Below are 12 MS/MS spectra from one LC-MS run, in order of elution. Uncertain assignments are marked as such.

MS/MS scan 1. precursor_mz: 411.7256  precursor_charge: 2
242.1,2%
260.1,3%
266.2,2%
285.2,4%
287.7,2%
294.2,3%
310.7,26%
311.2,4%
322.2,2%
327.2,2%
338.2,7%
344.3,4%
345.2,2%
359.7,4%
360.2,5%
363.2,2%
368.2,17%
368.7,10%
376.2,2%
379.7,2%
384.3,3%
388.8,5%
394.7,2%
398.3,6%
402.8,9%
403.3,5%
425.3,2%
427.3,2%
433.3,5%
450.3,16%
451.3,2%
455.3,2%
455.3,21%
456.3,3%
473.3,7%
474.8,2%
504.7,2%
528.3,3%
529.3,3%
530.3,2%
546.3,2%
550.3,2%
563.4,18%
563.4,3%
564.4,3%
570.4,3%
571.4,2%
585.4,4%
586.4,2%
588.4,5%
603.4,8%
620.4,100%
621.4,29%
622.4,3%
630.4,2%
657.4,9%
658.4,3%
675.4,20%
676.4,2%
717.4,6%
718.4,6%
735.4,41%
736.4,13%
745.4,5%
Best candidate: SDGIRKF
Reliability: probable
Molecular formula: C36H59N11O11
Precursor error: -3.5 ppm
Intensity explained: 63%
From protein: Transaldolase (TALDO1, P37837)
Peak annotations: y2 = 294.2, y3 = 450.3, y4 = 563.4, y5 = 620.4, y5^2 = 310.7, y6 = 735.4, y6^2 = 368.2, b3 = 260.1, b5 = 529.3, b6 = 657.4, y3-17 = 433.3, y5-17 = 603.4, y6-18 = 717.4, b3-18 = 242.1, parent-18^2 = 402.8, y3 isotope = 451.3, y5 isotope = 621.4, b6 isotope = 658.4, y6 isotope = 736.4

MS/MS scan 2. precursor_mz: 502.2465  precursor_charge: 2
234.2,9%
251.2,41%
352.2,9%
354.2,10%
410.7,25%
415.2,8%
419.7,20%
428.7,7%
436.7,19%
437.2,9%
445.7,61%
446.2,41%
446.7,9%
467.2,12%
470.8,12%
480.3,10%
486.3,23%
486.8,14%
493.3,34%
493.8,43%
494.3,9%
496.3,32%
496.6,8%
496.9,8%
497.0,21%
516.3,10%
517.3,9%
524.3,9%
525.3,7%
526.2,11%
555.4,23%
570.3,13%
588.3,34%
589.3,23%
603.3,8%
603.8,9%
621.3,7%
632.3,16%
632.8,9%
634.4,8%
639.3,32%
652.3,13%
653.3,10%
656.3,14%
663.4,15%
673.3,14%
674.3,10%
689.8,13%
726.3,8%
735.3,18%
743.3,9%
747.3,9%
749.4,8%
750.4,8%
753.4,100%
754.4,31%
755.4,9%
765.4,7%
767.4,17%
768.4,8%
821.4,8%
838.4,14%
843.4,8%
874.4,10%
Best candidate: not identified

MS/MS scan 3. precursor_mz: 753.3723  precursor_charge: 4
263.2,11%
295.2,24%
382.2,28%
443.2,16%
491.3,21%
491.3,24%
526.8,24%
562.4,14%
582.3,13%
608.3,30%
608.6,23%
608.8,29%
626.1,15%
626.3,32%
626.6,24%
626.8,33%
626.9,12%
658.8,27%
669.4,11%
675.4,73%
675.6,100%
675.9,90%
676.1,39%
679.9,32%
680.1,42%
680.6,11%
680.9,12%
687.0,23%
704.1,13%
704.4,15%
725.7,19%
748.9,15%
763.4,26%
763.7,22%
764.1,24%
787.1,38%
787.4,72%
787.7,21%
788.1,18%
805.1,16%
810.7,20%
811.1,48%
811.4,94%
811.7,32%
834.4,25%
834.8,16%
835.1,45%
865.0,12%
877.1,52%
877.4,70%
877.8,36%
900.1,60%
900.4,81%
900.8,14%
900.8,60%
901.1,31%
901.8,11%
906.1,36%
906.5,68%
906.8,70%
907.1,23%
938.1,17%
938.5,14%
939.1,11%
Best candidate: IKRAEVNGLAAQGKYEGSGEDGGAAAQSLY
Reliability: probable
Molecular formula: C128H204N38O46
Precursor error: -6.3 ppm
Intensity explained: 14%
From protein: Fructose-bisphosphate aldolase C (ALDOC, P09972)
Peak annotations: y2 = 295.2, y3 = 382.2, b7 = 811.4, b9^2 = 491.3, b10^2 = 526.8, b11^2 = 562.4, b12^2 = 626.3, b16^2 = 865.0, y8-17 or b23^3 = 763.4, parent-18^4 = 748.9

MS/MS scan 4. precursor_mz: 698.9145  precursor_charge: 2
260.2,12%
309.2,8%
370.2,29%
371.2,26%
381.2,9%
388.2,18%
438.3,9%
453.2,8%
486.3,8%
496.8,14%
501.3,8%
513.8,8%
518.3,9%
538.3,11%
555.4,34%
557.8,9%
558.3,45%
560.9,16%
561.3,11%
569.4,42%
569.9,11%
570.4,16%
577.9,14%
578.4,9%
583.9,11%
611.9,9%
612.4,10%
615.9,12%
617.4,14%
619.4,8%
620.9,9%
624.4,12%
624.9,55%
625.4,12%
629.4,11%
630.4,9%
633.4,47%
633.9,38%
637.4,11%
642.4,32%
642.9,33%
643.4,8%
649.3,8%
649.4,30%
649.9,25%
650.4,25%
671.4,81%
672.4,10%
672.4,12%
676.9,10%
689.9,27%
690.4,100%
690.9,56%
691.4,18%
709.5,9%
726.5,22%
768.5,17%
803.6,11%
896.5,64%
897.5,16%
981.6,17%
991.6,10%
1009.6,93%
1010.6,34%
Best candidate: VGGSTRIPKIQQL
Reliability: secure
Molecular formula: C61H109N19O18
Precursor error: -3.8 ppm
Intensity explained: 45%
From protein: Endoplasmic reticulum chaperone BiP (HSPA5, P11021)
Peak annotations: y2 = 260.2, y3 = 388.2, y4 = 501.3, y5 = 629.4, y6 = 726.5, y11^2 = 620.9, y12^2 = 649.4, b6 = 558.3, b7 = 671.4, b8 = 768.5, b9 = 896.5, b10 = 1009.6, b11^2 = 569.4, b12^2 = 633.4, y3-18 = 370.2, y5-17 = 612.4, y6-17 = 709.5, b10-18 = 991.6, parent-18^2 = 689.9, b7 isotope = 672.4, b9 isotope = 897.5, b10 isotope = 1010.6

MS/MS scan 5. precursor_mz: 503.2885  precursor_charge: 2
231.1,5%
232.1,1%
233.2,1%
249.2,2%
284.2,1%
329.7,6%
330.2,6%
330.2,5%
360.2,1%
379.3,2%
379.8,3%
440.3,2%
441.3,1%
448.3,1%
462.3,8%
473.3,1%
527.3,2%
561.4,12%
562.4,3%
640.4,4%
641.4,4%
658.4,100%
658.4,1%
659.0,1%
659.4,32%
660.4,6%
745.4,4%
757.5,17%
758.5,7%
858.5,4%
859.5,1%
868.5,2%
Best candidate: FTVPVSRSL
Reliability: secure
Molecular formula: C46H76N12O13
Precursor error: -3.0 ppm
Intensity explained: 72%
From protein: Retinol-binding protein 3 (RBP3, P10745)
Peak annotations: y4 = 462.3, y5 = 561.4, y6 = 658.4, y6^2 = 329.7, y7 = 757.5, y7^2 = 379.3, y8 = 858.5, b2 = 249.2, y6-18 = 640.4, b2-18 = 231.1, b3-18 = 330.2, y5 isotope = 562.4, y7 isotope = 758.5, y8 isotope = 859.5

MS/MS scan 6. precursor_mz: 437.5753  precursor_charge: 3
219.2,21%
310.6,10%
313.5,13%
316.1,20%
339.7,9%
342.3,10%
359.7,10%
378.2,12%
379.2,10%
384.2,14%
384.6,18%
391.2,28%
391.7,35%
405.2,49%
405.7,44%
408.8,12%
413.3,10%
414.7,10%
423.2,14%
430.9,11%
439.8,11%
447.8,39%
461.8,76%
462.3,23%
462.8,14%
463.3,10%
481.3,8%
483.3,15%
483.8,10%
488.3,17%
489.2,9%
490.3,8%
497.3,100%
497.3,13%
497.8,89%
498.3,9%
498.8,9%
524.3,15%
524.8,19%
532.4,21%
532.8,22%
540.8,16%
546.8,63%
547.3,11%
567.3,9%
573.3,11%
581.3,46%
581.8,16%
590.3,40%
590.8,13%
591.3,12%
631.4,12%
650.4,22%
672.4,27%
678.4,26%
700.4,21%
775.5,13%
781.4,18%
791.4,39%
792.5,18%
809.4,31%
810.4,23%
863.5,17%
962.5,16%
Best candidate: MSDKPLHLAVSL
Reliability: secure
Molecular formula: C58H99N15O17S
Precursor error: -1.8 ppm
Intensity explained: 39%
From protein: S-arrestin (SAG, P10523)
Peak annotations: y2 = 219.2, b4 = 462.3, b6 = 672.4, b7 = 809.4, b7^2 = 405.2, b8^2 = 461.8, b9^2 = 497.3, b3-18 = 316.1, b7-18 = 791.4, y10^2 or b10^2 = 546.8, b11-18^2 or y11-18^2 = 581.3, y11^2 or b11^2 = 590.3, b7-18 isotope = 792.5

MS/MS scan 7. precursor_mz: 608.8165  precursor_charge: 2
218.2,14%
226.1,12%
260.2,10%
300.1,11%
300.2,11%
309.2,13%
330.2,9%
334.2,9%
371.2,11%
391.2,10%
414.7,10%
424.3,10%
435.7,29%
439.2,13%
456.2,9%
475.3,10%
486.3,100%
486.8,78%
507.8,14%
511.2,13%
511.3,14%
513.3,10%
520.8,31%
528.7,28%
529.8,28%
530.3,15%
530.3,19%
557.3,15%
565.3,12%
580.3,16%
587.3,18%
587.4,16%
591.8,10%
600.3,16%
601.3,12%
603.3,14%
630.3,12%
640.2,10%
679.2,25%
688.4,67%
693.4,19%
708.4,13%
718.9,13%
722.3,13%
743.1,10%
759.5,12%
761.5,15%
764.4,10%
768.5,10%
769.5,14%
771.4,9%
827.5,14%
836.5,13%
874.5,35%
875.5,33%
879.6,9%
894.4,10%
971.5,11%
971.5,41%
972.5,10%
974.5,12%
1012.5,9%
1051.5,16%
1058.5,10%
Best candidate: SASPDATIRIW
Reliability: secure
Molecular formula: C54H85N15O17
Precursor error: -5.2 ppm
Intensity explained: 35%
From protein: Pre-mRNA-processing factor 19 (PRPF19, Q9UMS4)
Peak annotations: y4 = 587.3, y5 = 688.4, y6 = 759.5, y7 = 874.5, y8 = 971.5, y8^2 = 486.3, y9 = 1058.5, y10^2 = 565.3, b7 = 630.3, b10 = 1012.5, y2-18 = 300.2, y9-18^2 = 520.8, b6-18 = 511.3, a3 = 218.2, y8 isotope = 972.5

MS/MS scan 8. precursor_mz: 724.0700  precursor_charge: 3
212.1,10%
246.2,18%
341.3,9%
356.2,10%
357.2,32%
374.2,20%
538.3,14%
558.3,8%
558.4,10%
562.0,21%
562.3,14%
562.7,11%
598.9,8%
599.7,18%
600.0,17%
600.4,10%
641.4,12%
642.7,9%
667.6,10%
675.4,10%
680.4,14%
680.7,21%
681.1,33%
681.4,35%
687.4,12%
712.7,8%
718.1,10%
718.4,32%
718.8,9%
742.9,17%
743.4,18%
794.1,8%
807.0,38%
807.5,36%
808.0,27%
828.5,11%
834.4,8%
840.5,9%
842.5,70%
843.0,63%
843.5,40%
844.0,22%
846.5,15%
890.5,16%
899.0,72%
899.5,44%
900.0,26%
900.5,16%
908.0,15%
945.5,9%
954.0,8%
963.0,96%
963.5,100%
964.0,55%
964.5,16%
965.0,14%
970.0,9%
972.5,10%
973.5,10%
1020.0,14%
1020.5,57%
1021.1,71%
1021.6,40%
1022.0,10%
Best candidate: LNLSGNKIKDLSTVEALQNL
Reliability: secure
Molecular formula: C94H164N26O32
Precursor error: -5.7 ppm
Intensity explained: 30%
From protein: Acidic leucine-rich nuclear phosphoprotein 32 family member E (ANP32E, Q9BTT0)
Peak annotations: y2 = 246.2, y3 = 374.2, y5 = 558.4, y6 = 687.4, b3 = 341.3, b8 = 840.5, b11^2 = 598.9, b15^2 = 807.0, b16^2 = 842.5, b17^2 = 899.0, b18^2 = 963.5, b19^2 = 1020.5, parent-18^3 = 718.4

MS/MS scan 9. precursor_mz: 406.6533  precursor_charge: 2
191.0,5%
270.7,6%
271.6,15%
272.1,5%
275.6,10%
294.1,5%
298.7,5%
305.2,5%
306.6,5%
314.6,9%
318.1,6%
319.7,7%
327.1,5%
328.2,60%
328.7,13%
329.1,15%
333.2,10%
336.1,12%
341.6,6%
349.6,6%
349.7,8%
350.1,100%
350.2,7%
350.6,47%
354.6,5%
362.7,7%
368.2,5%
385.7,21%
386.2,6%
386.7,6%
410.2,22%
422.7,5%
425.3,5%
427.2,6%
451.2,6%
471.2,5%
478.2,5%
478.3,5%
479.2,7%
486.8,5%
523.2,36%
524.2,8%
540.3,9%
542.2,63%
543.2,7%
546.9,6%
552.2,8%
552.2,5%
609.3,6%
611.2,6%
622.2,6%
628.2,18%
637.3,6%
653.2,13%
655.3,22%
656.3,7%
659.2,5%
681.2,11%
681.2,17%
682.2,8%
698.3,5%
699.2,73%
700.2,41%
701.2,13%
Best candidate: unidentified

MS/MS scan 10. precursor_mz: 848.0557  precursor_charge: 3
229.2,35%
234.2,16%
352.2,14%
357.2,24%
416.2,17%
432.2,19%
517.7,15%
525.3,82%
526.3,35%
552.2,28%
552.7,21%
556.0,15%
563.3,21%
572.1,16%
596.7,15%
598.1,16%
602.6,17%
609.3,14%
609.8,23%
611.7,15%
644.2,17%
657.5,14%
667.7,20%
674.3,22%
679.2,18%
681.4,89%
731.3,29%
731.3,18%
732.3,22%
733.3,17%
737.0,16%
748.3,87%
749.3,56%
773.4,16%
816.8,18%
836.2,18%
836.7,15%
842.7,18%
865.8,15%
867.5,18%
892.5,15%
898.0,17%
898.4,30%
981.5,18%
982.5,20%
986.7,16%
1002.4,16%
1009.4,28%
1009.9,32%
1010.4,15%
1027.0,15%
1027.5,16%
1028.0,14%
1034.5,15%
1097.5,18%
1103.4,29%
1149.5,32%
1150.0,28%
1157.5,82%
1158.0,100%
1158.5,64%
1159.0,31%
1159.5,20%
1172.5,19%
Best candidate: NFNGEGEPEELMVDNWRPAQPL
Reliability: probable
Molecular formula: C111H164N30O37S
Precursor error: -5.6 ppm
Intensity explained: 39%
From protein: Carbonic anhydrase 2 (CA2, P00918)
Peak annotations: y2 = 229.2, y3 = 357.2, y5 = 525.3, y6 = 681.4, y7 = 867.5, y8 = 981.5, y15^2 = 898.4, b7 = 748.3, b10 = 1103.4, b12^2 = 674.3, b17^2 = 1009.9, b20^2 = 1158.0, b4-17 = 416.2, b7-17 = 731.3, a2 = 234.2, y5 isotope = 526.3

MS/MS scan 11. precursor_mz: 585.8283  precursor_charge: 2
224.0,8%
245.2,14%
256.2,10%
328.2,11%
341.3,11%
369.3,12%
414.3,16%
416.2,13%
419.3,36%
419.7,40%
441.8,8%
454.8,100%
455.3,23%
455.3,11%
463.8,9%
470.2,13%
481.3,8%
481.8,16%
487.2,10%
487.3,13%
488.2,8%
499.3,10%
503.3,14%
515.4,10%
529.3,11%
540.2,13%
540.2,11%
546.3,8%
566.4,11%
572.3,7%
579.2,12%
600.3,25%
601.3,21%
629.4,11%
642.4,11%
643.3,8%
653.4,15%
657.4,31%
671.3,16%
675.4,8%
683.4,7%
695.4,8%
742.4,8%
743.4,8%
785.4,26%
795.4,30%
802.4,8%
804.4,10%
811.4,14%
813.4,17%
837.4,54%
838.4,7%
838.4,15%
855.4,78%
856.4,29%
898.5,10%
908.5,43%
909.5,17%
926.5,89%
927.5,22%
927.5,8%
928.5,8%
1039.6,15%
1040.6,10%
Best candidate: IAAIC[Carbamidomethyl]AGPTALL
Reliability: secure
Molecular formula: C52H91N13O15S
Precursor error: -4.9 ppm
Intensity explained: 42%
From protein: Parkinson disease protein 7 (PARK7, Q99497)
Peak annotations: y2 = 245.2, y7 = 642.4, y8 = 802.4, b3 = 256.2, b4 = 369.3, b5 = 529.3, b6 = 600.3, b7 = 657.4, b9 = 855.4, b10 = 926.5, b11 = 1039.6, b9-18 = 837.4, b10-18 = 908.5, a4 = 341.3, a6 = 572.3, b9 isotope = 856.4, b10-18 isotope = 909.5, b10 isotope = 927.5, b11 isotope = 1040.6

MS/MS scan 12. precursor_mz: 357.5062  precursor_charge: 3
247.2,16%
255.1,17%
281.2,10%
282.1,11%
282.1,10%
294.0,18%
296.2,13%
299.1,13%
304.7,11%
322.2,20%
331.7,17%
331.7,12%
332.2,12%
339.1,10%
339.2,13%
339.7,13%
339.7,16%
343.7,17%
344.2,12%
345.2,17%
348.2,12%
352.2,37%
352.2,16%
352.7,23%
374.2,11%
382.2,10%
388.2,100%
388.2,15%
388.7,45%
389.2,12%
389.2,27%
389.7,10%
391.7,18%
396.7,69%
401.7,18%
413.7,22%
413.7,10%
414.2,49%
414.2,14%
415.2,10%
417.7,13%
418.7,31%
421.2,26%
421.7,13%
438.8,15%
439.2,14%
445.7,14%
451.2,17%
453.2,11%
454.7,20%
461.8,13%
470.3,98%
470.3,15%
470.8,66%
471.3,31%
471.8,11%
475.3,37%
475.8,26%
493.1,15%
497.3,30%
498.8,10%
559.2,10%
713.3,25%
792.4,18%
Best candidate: no confident match

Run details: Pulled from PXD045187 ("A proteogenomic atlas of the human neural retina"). The material is from Homo sapiens. The sample: material: neural retina; clinical group: healthy (no visual impairment). The proteins underwent chymotrypsin digestion. Instrument for these spectra: timsTOF Pro 2. Expect fragment mass errors of up to 0.5 m/z.